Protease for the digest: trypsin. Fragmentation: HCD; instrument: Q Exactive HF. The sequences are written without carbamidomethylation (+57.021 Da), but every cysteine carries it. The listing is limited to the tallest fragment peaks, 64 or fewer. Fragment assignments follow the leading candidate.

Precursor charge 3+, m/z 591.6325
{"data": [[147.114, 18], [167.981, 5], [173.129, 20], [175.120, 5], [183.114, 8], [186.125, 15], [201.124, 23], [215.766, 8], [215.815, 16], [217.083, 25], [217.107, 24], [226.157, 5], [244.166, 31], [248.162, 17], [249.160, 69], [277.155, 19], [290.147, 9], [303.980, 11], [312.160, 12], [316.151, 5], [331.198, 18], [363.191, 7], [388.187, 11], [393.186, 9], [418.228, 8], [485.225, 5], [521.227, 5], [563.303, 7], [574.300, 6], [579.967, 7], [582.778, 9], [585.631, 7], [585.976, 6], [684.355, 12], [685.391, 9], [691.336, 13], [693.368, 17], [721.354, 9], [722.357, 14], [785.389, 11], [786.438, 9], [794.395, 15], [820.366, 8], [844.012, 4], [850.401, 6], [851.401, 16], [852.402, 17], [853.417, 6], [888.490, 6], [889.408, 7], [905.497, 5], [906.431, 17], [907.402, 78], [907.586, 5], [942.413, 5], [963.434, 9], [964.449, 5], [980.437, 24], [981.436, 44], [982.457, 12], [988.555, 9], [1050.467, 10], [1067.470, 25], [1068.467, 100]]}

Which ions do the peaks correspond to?
147.114 y1 +K | 331.198 y3 +PS | 418.228 y4 +S | 685.391 y7 +GPL | 786.438 y8 +T | 988.555 y10 +TT | 563.303 y11²⁺ +H | 693.368 y13²⁺ +PY | 794.395 y15²⁺ +SD | 186.125 b2 +GK | 388.187 b4 +SD | 393.186 b7²⁺ +PYH | 684.355 y13-H2O²⁺ | 785.389 y15-H2O²⁺ | 485.225 b9-H2O²⁺ | 585.631 p-H2O³⁺

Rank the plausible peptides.
1. GKSDPYHTTTGPLSPSK: 98%

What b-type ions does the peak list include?
b2, b4 and b7.

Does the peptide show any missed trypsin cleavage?
1 found, after K2.